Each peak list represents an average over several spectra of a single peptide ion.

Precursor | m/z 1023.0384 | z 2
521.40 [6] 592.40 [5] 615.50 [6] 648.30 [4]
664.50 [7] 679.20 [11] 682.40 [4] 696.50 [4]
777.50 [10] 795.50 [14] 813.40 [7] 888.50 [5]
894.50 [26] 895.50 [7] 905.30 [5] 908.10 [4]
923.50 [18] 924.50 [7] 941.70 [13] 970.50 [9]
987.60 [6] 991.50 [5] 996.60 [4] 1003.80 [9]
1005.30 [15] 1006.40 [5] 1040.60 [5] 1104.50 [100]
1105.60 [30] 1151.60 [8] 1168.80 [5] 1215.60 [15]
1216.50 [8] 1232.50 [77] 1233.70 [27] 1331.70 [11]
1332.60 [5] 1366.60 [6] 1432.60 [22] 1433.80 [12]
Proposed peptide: LGLESLTVQPISQSAAM[+15.9949]QR [fairly confident, 90%]
Mods: oxidation on M17; Chemical formula: C86H149N25O30S; Monoisotopic mass: 2044.0623 Da; Matched intensity: 77%; Organism: Schizosaccharomyces pombe
Matched peaks:
| m/z | ion |
|---|---|
| 521.40 | y4 |
| 592.40 | y5 |
| 679.20 | y6 |
| 894.50 | y8 |
| 1104.50 | y10 |
| 1232.50 | y11 |
| 1331.70 | y12 |
| 1432.60 | y13 |
| 813.40 | b8 |
| 941.70 | b9 |
| 1151.60 | b11 |
| 1366.60 | b13 |
| 1215.60 | y11-NH3 |
| 696.50 | b7-H2O |
| 795.50 | b8-H2O |
| 923.50 | b9-H2O |
| 895.50 | y8+i |
| 1105.60 | y10+i |
| 1216.50 | y11-NH3+i |
| 1233.70 | y11+i |
| 1332.60 | y12+i |

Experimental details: The sample is from Schizosaccharomyces pombe. Which fragmentation method? CID. Fragment m/z values are accurate only to about 0.5.